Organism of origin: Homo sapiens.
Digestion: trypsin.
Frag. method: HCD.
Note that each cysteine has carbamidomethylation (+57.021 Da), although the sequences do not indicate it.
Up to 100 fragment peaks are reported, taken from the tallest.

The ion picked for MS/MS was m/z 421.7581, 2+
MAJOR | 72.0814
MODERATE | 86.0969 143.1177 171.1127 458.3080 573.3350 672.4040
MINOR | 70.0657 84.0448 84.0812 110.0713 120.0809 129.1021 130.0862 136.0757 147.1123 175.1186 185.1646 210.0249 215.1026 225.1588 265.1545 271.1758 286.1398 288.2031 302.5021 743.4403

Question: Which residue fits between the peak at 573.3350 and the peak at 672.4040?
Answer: Observed 99.0690, residue mass 99.0684, matched to valine (V).

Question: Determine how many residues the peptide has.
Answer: It contains 8 residues.

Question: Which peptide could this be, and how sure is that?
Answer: VAVN(deam)GLLR
Estimated probability: 99%

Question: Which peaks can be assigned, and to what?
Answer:
  72.08 immonium V
  86.10 immonium L/I
  143.12 a2
  171.11 b2
  175.12 y1
  215.10 int VN(deam)
  271.18 y2-NH3
  286.14 int AVN(deam)
  288.20 y2
  458.31 y4
  573.34 y5
  672.40 y6
  743.44 y7